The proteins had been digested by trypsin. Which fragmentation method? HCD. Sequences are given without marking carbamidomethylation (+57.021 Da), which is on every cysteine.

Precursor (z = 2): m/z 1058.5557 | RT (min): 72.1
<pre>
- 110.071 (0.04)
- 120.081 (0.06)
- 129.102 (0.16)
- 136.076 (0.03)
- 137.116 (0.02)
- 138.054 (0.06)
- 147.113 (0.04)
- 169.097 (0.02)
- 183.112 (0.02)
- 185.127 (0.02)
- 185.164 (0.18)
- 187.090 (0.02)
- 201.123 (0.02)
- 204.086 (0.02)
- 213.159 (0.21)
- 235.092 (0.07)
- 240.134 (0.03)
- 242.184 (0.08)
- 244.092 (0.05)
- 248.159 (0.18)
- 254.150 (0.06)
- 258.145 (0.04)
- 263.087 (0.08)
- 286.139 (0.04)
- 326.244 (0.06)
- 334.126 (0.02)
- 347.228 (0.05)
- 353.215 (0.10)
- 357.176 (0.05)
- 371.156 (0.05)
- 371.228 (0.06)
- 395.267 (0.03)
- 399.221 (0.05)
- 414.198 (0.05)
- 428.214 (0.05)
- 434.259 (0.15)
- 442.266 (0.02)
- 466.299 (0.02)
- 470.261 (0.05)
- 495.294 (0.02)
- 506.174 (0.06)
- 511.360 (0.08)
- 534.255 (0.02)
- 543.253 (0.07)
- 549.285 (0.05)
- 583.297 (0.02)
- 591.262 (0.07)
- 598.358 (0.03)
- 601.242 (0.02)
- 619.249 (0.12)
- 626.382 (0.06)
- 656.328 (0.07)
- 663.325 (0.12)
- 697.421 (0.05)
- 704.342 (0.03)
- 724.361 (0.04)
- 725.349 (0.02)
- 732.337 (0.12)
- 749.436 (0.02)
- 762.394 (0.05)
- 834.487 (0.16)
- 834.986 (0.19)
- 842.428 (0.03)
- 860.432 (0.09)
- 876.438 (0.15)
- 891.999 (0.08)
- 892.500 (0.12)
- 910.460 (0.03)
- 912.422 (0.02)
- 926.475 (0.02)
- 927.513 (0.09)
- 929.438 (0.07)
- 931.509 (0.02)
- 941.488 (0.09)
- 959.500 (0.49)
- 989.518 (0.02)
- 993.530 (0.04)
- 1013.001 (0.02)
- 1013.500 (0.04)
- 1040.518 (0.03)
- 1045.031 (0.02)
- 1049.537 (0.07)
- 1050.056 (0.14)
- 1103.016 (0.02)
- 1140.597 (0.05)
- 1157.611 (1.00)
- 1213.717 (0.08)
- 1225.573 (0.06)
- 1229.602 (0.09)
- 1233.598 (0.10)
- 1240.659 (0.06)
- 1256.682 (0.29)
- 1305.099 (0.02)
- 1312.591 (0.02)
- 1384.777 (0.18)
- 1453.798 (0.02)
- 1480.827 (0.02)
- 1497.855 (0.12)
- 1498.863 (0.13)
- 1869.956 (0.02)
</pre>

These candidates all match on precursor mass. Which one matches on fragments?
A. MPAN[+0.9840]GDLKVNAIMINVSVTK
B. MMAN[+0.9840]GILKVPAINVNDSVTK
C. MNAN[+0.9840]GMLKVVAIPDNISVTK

B, that is, MMAN[+0.9840]GILKVPAINVNDSVTK. Number of matched b and y ions: 4 for A, 26 for B and 4 for C.

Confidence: 99%
Interpreted peaks:
129.10: y(1)-H2O
147.11: y(1)
169.10: internal PA
183.11: internal VT-H2O
185.13: internal AI
201.12: internal VT
235.09: a(2)
242.18: internal LK
244.09: internal AN[+0.9840]G
248.16: y(2)
263.09: b(2)
286.14: internal N[+0.9840]GI
334.13: b(3)
347.23: y(3)
357.18: internal AN[+0.9840]GI
399.22: internal N[+0.9840]GIL
434.26: y(4)
495.29: internal PAINV
506.17: b(5)
549.29: y(5)
591.26: a(6)
601.24: b(6)-H2O
619.25: b(6)
663.33: y(6)
704.34: a(7)
732.34: b(7)
749.44: y(14)²⁺
762.39: y(7)
834.49: y(16)²⁺
834.99: y(16)²⁺ isotope
842.43: b(8)-H2O
860.43: b(8)
876.44: y(8)
892.00: y(17)²⁺
892.50: y(17)²⁺ isotope
926.48: b(18)-NH3²⁺
927.51: y(18)²⁺
931.51: a(9)
941.49: b(9)-H2O
959.50: b(9)
989.52: y(9)
1049.54: prec-H2O²⁺
1050.06: prec-NH3²⁺
1140.60: y(11)-NH3
1157.61: y(11)
1240.66: b(12)
1256.68: y(12)
1384.78: y(13)
1453.80: b(14)
1480.83: y(14)-NH3
1497.86: y(14)
1498.86: y(14) isotope